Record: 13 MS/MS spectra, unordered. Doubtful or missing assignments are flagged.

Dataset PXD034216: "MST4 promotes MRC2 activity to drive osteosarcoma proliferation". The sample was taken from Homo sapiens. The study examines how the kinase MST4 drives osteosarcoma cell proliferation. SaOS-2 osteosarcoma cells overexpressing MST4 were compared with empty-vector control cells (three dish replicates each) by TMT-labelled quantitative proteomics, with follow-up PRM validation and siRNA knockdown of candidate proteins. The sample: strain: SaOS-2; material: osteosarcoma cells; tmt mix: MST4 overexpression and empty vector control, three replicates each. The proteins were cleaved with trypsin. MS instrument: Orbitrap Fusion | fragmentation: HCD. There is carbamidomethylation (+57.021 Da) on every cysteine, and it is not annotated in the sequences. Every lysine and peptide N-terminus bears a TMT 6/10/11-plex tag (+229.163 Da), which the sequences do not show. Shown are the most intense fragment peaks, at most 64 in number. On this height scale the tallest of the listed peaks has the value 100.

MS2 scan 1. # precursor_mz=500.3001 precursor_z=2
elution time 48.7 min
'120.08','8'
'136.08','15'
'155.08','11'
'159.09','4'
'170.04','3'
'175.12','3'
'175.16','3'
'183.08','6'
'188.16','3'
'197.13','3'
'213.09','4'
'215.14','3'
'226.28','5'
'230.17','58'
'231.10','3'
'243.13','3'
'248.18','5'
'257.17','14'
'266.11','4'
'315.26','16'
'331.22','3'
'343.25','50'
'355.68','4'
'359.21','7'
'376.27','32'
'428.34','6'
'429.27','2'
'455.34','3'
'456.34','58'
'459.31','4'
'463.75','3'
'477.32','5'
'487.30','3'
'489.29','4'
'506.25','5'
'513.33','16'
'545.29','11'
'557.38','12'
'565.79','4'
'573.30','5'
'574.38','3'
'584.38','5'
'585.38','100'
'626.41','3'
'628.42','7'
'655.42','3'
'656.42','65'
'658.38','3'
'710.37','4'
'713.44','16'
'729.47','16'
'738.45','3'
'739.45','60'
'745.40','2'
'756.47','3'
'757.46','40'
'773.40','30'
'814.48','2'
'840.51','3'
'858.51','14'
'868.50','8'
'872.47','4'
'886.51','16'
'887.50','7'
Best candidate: unknown

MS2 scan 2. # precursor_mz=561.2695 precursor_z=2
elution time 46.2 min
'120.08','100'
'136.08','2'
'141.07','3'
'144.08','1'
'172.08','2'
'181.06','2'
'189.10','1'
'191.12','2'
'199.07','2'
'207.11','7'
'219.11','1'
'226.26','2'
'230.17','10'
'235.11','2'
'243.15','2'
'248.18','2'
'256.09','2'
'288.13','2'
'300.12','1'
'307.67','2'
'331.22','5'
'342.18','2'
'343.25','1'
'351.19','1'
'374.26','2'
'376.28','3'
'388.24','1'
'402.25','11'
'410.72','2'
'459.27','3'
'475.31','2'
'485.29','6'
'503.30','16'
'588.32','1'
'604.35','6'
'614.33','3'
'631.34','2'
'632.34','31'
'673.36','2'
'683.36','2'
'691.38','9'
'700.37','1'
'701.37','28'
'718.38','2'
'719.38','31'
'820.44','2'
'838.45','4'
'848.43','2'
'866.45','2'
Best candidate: no peptide assigned

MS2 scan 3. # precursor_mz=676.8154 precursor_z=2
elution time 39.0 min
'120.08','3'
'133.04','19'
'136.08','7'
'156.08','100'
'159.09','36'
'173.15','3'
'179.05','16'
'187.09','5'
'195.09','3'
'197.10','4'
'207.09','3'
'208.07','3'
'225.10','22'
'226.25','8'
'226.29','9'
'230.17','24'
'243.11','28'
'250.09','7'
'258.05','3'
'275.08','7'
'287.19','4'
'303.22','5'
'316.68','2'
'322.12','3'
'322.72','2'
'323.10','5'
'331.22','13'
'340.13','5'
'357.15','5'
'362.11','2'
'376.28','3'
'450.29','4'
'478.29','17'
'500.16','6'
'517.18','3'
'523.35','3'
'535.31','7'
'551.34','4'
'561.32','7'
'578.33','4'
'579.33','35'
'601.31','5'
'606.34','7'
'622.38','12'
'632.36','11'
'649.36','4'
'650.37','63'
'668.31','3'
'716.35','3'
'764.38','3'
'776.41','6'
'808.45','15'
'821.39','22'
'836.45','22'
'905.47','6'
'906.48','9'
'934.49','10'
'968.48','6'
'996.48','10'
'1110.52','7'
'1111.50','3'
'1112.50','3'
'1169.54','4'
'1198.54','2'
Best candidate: not identified

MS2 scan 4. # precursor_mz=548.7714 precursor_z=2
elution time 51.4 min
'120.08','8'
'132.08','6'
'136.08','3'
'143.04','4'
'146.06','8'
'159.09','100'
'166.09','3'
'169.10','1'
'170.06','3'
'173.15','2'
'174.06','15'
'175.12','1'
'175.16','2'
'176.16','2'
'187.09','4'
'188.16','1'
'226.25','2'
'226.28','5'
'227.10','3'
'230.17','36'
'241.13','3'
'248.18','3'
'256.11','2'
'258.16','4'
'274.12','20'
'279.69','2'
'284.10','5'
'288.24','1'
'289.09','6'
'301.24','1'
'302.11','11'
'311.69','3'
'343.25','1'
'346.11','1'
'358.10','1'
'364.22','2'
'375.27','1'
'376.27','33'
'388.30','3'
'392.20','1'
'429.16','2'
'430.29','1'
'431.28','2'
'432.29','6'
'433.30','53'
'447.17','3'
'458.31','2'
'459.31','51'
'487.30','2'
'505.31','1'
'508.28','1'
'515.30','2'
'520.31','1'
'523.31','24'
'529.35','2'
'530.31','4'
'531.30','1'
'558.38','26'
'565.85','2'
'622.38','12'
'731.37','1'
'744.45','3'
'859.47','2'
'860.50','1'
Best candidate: unassigned

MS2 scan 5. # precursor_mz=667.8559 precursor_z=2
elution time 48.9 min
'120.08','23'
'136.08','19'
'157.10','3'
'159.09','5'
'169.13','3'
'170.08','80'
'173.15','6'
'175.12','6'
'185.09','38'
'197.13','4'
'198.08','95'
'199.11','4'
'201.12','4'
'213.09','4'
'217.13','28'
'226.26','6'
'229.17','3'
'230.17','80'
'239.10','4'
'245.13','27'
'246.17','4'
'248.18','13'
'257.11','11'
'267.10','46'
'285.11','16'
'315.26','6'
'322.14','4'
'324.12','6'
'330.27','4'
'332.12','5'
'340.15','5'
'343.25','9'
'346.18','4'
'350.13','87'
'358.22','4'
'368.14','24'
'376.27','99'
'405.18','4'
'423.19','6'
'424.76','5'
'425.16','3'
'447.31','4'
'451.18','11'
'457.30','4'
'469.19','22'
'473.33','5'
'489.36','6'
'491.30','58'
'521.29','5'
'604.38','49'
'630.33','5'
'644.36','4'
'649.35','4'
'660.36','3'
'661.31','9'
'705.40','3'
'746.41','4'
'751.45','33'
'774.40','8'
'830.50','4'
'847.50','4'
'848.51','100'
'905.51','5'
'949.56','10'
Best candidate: no confident match

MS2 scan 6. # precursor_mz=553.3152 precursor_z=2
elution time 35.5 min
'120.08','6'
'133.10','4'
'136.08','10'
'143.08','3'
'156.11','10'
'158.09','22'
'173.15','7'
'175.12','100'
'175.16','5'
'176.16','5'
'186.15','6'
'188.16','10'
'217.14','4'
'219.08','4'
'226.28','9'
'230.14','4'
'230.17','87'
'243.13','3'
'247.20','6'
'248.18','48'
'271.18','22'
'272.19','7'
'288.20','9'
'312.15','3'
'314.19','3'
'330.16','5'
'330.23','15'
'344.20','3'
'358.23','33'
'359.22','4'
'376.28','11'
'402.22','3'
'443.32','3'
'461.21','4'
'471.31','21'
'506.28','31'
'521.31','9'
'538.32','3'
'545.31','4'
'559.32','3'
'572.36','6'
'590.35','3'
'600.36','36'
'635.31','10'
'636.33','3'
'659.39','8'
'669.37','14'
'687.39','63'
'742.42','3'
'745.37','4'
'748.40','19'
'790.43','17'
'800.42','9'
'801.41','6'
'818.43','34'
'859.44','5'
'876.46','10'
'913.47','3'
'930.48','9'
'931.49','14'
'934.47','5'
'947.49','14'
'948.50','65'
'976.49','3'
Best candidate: QLESMIR (probable)
Mods: only the fixed ones
Chemical formula: C44[13C]4H85N12[15N]O14S
Monoisotopic mass: 1104.6164 Da
Peak annotations:
'120.08','6' none
'133.10','4' none
'136.08','10' none
'143.08','3' none
'156.11','10' none
'158.09','22' y1-NH3
'173.15','7' none
'175.12','100' y1
'175.16','5' none
'176.16','5' none
'186.15','6' none
'188.16','10' none
'217.14','4' none
'219.08','4' int(SM)
'226.28','9' none
'230.14','4' none
'230.17','87' tag ion
'243.13','3' int(LE)
'247.20','6' none
'248.18','48' none
'271.18','22' y2-NH3
'272.19','7' none
'288.20','9' y2
'312.15','3' int(LES-H2O)
'314.19','3' none
'330.16','5' int(LES)
'330.23','15' a1
'344.20','3' none
'358.23','33' b1
'359.22','4' none
'376.28','11' none
'402.22','3' y3-NH3
'443.32','3' a2
'461.21','4' int(LESM)
'471.31','21' b2
'506.28','31' y4
'521.31','9' none
'538.32','3' none
'545.31','4' none
'559.32','3' none
'572.36','6' a3
'590.35','3' none
'600.36','36' b3
'635.31','10' y5
'636.33','3' none
'659.39','8' a4
'669.37','14' b4-H2O
'687.39','63' b4
'742.42','3' none
'745.37','4' none
'748.40','19' y6
'790.43','17' a5
'800.42','9' b5-H2O
'801.41','6' b5-NH3
'818.43','34' b5
'859.44','5' none
'876.46','10' none
'913.47','3' none
'930.48','9' none
'931.49','14' none
'934.47','5' none
'947.49','14' none
'948.50','65' none
'976.49','3' none

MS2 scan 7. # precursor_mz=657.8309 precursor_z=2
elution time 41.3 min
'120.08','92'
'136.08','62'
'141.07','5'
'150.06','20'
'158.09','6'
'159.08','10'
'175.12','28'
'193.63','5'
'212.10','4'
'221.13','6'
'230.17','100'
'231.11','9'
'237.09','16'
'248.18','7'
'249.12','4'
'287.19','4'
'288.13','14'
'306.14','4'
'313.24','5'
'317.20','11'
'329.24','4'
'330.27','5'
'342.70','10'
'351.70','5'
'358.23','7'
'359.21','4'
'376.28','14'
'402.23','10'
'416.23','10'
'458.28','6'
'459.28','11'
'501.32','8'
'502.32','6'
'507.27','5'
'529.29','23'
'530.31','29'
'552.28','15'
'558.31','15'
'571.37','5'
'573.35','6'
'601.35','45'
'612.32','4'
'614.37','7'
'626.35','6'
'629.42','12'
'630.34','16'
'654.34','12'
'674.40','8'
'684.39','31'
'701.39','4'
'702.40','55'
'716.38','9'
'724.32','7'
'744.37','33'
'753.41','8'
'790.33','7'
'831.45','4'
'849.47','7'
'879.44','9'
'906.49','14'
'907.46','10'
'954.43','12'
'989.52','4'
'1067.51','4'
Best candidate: no reliable match

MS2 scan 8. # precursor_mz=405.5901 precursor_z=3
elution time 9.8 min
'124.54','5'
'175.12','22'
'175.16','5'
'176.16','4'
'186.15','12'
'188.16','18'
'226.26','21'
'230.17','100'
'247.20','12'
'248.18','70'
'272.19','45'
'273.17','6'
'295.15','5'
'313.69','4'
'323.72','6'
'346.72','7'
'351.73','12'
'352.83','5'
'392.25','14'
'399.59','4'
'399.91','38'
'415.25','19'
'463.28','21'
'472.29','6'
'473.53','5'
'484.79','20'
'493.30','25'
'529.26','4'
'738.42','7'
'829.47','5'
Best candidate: no reliable match

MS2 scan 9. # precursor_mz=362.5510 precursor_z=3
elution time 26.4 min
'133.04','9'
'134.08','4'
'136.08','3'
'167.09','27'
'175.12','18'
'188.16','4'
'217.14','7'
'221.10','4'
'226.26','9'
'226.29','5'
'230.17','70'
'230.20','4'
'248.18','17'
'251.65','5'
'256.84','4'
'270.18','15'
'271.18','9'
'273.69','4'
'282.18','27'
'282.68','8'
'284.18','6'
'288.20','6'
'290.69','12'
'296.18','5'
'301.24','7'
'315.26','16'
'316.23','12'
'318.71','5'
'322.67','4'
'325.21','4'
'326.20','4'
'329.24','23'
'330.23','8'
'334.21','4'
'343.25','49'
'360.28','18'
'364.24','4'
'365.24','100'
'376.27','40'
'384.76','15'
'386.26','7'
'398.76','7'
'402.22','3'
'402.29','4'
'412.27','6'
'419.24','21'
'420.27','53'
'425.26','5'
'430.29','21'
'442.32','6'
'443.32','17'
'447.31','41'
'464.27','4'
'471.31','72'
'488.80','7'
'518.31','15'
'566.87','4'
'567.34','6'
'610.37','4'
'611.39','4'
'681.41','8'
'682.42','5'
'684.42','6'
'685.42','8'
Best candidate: no confident match

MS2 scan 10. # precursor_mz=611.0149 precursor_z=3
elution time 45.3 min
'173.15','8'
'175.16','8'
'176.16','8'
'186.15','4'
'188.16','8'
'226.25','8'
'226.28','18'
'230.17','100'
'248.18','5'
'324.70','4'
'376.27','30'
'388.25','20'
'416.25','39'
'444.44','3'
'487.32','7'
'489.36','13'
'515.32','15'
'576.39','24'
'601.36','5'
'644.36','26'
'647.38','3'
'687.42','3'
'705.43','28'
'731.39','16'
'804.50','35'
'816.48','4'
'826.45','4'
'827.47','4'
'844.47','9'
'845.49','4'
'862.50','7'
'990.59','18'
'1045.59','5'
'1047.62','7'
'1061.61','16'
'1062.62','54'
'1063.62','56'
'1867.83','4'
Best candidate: unassigned

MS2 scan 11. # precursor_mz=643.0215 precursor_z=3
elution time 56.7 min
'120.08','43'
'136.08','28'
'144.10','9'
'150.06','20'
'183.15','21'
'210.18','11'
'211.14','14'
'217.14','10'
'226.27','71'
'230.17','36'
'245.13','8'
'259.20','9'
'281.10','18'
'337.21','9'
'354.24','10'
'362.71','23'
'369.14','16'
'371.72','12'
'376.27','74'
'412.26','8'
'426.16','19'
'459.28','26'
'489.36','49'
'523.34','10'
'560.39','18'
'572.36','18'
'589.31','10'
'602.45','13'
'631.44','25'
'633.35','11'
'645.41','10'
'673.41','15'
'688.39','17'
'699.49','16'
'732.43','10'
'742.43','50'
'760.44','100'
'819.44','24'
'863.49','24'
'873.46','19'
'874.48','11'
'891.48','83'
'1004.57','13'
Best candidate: unassigned

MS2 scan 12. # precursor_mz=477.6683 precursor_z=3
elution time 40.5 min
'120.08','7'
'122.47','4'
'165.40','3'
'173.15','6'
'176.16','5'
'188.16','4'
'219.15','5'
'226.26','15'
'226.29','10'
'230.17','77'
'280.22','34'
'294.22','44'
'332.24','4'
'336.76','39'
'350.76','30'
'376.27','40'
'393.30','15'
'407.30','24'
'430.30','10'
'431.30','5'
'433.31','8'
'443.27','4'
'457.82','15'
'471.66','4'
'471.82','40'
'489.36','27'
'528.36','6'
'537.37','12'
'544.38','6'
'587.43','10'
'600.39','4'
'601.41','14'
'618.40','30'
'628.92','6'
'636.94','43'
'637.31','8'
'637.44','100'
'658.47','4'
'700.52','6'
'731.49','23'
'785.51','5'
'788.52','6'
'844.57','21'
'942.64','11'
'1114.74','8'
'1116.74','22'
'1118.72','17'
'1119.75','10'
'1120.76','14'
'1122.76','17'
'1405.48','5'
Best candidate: not identified

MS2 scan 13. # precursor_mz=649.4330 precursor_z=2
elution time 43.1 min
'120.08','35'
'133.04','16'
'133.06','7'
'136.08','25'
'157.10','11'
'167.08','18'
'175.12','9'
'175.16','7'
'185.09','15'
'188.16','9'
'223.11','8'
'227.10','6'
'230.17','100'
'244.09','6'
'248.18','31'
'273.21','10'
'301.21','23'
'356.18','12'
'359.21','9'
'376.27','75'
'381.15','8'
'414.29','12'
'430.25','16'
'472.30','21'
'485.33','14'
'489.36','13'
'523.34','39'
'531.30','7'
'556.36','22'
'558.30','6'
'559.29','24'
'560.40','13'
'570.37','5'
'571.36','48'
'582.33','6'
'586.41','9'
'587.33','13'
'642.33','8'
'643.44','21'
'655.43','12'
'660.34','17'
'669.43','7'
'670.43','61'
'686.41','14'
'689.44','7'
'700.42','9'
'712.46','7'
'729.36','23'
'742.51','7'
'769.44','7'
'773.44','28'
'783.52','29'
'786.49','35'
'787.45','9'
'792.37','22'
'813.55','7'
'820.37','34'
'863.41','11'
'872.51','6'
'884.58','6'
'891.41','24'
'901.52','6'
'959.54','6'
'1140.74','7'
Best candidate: unassigned